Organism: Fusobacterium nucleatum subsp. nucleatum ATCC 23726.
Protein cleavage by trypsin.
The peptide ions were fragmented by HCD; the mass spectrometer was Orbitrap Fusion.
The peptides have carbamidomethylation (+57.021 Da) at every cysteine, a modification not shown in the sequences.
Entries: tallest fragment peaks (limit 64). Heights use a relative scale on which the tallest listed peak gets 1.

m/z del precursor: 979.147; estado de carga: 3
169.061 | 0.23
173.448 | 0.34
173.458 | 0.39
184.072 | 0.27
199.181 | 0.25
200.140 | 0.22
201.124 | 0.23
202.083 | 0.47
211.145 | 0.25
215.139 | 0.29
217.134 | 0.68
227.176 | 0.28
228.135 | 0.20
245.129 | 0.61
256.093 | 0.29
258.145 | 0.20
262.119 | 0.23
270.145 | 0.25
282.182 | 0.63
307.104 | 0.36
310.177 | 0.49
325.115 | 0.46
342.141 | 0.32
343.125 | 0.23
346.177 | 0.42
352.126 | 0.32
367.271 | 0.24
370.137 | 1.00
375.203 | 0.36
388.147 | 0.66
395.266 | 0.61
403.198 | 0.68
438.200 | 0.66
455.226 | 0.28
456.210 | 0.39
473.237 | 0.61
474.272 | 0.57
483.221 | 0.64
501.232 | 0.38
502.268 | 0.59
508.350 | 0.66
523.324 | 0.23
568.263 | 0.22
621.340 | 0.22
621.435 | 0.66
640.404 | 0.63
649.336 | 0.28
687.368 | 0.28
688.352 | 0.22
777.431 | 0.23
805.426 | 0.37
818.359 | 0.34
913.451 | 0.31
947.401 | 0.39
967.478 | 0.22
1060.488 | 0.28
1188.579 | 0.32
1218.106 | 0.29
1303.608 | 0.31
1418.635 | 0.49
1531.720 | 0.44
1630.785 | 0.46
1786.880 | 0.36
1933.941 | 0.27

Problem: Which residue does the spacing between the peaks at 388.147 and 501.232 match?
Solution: Difference 113.085, in line with leucine or isoleucine (L/I) (residue mass 113.084).

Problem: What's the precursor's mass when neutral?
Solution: It is 2934.419 Da, since (m/z − 1.00728) × 3 gives that value.

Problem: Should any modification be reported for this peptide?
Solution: No.

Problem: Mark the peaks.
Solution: y2 +YK 310.18, y4 +EE 568.26, y6 +SY 818.36, y7 +E 947.40, y8 +I 1060.49, y9 +K 1188.58, y10 +D 1303.61, y11 +D 1418.64, y12 +I 1531.72, y13 +V 1630.79, y15 +GV 1786.88, y16 +F 1933.94, y16++ 967.48, y21++ 1218.11, b4 388.15, b5 +I 501.23, b2-H2O 169.06, b3-H2O 256.09, b4-H2O 370.14, b5-H2O 483.22, a5 473.24, int. TGV 258.15, int. PFT 346.18, int. PFTG 403.20, int. PFTGV 502.27, int. PFTGVF 649.34

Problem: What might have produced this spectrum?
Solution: EGSNIPFTGVFGVVIDDKIESYEEYK
Estimated probability: 99%